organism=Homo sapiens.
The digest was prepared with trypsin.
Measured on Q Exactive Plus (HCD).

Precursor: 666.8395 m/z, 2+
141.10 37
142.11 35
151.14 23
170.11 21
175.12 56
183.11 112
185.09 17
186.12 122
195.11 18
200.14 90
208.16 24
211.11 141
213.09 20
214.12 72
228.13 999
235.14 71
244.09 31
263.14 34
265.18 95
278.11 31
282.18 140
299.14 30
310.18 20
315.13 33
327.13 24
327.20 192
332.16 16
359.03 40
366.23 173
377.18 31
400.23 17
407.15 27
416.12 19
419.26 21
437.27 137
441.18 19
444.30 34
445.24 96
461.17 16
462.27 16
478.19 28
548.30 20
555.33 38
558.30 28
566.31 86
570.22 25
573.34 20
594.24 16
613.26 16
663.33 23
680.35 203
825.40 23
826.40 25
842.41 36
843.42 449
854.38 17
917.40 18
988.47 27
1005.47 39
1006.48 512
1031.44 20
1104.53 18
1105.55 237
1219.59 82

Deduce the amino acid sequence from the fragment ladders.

The precursor ion (m/z 666.8395, charge 2+) has a neutral mass of 1331.664 Da.

The y ions, taken from the C-terminus, build up from water plus a proton (19.018):
y1 151.14: +132.12 = K(+4.03)
y2 208.16: +57.02 = G
y3 265.18: +57.02 = G
y4 366.23: +101.05 = T
y5 437.27: +71.04 = A
y6 566.31: +129.04 = E
y7 680.35: +114.04 = N
y8 843.42: +163.07 = Y
y9 1006.48: +163.06 = Y
y10 1105.55: +99.07 = V
y11 1219.59: +114.04 = N
MH+ exceeds the last y ion by 113.08, corresponding to L/I

The b series is read from the N-terminus and starts from a proton (1.007):
b2 228.13: +227.12 = possibly A + R, or L/I + N, or Q + V (order not shown)
b3 327.20: +99.07 = V

Peptide: INVYYNEATGGK(+4.03) | calculated mass: 1331.666 Da. The mass differences alone cannot distinguish L from I.

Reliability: 99%
Ion assignments: 151.14 is y(1)+, 186.12 is int NV-CO, 200.14 is a(2)+, 208.16 is y(2)+, 211.11 is b(2)-NH3+, 214.12 is int NV, 228.13 is b(2)+, 235.14 is int VY-CO, 244.09 is int NE, 263.14 is int VY, 265.18 is y(3)+, 278.11 is int YN, 299.14 is int YY-CO, 310.18 is b(3)-NH3+, 315.13 is int NEA, 327.13 is int YY, 327.20 is b(3)+, 366.23 is y(4)+, 377.18 is int NVY, 419.26 is y(5)-H2O+, 437.27 is y(5)+, 441.18 is int YYN, 478.19 is int YNEA, 548.30 is y(6)-H2O+, 566.31 is y(6)+, 570.22 is int YYNE, 663.33 is y(7)-NH3+, 680.35 is y(7)+, 825.40 is y(8)-H2O+, 843.42 is y(8)+, 988.47 is y(9)-H2O+, 1006.48 is y(9)+, 1105.55 is y(10)+, 1219.59 is y(11)+